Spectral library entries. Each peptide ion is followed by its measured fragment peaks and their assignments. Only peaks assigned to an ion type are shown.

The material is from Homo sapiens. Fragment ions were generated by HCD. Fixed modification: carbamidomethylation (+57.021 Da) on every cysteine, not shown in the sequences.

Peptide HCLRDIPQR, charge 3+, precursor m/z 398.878
110.072	100	Imm-H
112.087	5	Imm-R-NH3
133.043	4	Imm-C(cam)
158.093	5	y1-NH3+
175.119	31	y1+
200.619	6	y3++
226.119	5	internal PQ
298.098	7	b2+
303.178	3	y2+
305.666	4	y5-H2O++
341.659	29	b5++
383.205	5	y3-NH3+
449.268	22	y7++
513.315	19	y4+
520.769	6	y8-NH3++
529.283	88	y8++
545.251	14	internal CLRD
628.343	8	y5+
665.282	8	b5-NH3+
682.309	3	b5+
767.415	5	y6-NH3+
795.392	3	b6+
Probability: 99%

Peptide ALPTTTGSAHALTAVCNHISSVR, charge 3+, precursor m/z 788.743
448.251	8	y4+
536.270	2	y9++
561.336	3	y5+
622.312	3	y11++
695.018	12	y20+++
698.401	4	y6+
714.372	3	y13++
727.366	100	y21+++
782.906	12	y14++
881.443	3	y17-H2O++
890.446	13	y17++
937.476	3	b10+
940.968	13	y18++
972.464	10	y8+
991.490	23	y19++
1042.023	12	y20++
1071.518	7	y9+
1081.535	3	y21-H2O++
1090.543	28	y21++
1142.572	3	y10+
1243.617	9	y11+
1356.706	8	y12+
1427.736	4	y13+
Probability: 99%